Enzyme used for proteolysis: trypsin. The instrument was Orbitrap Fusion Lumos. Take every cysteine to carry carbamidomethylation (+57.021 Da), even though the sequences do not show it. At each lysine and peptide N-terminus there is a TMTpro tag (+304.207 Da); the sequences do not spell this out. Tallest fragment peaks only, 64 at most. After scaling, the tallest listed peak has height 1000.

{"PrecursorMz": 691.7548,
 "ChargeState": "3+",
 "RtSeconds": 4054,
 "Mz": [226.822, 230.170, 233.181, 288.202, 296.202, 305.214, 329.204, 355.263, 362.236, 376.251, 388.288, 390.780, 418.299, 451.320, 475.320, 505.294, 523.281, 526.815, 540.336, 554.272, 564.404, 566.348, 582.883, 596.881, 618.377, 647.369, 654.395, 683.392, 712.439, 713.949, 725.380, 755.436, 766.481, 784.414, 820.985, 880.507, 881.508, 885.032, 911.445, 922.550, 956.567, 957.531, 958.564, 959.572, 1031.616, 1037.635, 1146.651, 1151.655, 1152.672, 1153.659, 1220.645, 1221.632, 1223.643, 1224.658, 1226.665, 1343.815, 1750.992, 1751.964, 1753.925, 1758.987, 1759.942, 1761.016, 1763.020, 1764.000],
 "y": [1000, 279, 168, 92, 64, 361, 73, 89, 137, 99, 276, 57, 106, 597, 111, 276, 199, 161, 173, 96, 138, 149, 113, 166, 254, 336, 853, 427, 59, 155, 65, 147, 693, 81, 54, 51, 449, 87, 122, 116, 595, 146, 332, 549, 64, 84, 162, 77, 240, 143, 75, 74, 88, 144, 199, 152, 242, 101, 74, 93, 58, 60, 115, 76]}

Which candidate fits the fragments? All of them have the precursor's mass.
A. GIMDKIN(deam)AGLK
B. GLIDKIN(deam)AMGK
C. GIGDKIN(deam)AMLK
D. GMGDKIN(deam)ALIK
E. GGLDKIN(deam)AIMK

Answer: C (GIGDKIN(deam)AMLK).

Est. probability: 99%
Peak labels: tag ion 305.21; b1 362.24; y1 451.32; b2 475.32; b5²⁺ 540.34; y2 564.40; b6²⁺ 596.88; b4 647.37; b7²⁺ 654.40; y7²⁺ 713.95; b9²⁺ 755.44; y4 766.48; y5 881.51